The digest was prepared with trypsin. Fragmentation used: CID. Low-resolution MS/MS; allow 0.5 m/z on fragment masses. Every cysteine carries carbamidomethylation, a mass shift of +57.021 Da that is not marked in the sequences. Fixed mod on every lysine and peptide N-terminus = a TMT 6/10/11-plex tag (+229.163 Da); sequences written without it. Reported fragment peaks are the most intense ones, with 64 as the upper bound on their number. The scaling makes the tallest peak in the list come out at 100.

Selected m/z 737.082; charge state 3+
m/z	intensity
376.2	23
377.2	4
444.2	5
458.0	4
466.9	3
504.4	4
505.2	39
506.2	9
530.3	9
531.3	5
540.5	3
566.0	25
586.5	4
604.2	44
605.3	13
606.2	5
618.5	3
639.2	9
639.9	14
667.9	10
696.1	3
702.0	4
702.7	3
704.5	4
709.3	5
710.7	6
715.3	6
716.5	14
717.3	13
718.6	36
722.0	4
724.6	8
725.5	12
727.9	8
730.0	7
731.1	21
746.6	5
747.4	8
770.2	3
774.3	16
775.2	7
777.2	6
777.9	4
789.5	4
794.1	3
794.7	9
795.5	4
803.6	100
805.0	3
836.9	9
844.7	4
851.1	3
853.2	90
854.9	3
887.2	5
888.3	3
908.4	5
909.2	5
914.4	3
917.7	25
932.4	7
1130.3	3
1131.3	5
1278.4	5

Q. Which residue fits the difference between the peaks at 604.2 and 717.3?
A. The separation is 113.1, consistent with leucine or isoleucine (L/I) at residue mass 113.1.

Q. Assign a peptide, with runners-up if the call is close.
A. TMVNVLGDAFGTGIVEK [0.99]

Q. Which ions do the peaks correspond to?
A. 376.2 = y1; 377.2 = y1 M+1; 505.2 = y2; 506.2 = y2 M+1; 530.3 = b8^2; 566.0 = b9^2; 604.2 = y3; 605.3 = y3 M+1; 639.2 = b10^2; 667.9 = b11^2; 717.3 = y4; 718.6 = y12^2 or b12^2; 731.1 = p-H2O^3; 774.3 = b5 or y5; 803.6 = b14^2; 853.2 = b15^2; 908.4 = b16-H2O^2; 914.4 = y7-H2O; 917.7 = b16^2; 932.4 = y7

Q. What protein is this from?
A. Excitatory amino acid transporter 3 (Slc1a1, P51906), residues 447 to 463.

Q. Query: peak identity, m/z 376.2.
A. The signal at m/z 376.2 is annotated y1: the last residue (K), charge 1+.

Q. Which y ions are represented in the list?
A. y1, y2, y3, y4 and y7.